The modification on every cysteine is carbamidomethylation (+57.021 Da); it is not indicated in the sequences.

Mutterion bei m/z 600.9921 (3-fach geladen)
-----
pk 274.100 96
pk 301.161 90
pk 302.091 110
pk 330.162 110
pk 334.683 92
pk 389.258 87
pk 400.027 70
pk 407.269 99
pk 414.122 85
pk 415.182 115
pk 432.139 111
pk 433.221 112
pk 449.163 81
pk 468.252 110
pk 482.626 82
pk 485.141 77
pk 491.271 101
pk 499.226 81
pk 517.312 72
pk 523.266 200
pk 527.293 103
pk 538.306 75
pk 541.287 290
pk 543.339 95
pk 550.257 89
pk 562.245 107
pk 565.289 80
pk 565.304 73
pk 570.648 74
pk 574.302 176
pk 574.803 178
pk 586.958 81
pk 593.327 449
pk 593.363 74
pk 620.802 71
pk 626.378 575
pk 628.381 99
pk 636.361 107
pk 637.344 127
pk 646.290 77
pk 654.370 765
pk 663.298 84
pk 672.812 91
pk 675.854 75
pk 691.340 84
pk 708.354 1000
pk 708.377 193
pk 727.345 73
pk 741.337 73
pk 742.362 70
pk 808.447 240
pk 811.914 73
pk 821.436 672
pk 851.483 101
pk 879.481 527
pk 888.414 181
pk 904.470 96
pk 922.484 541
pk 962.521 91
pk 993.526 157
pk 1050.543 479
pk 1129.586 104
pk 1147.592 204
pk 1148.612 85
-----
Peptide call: KQHFLPGATLDGEFIK, probability 99%
Mods: none
Calculated monoisotopic mass: 1799.9570 Da
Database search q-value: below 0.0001
Measured neutral mass: 1799.954 Da
Order not fixed by the main ion series: K1-F4, G12-K16
Interpreted peaks: {"y6": 708.354, "b5": 654.370, "y7": 821.436, "a5": 626.378, "y8": 922.484, "b8": 879.481, "y10": 1050.543, "y5": 593.327, "b4": 541.287, "b7": 808.447, "y11": 1147.592, "y11²⁺ isotope": 574.803, "y11²⁺": 574.302, "y9": 993.526, "b5-NH3": 637.344, "int LDGE": 415.182, "int TLD": 330.162, "b5-H2O": 636.361, "y11-H2O": 1129.586, "a8": 851.483, "y8-H2O": 904.470, "b9-H2O": 962.521, "int DGEF": 449.163, "b10-H2O²⁺": 538.306}

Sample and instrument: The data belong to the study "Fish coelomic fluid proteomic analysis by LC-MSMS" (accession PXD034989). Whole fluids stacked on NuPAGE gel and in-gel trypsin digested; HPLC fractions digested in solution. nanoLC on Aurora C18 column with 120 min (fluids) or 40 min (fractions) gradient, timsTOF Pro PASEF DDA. Digested with trypsin. Measured on timsTOF Pro.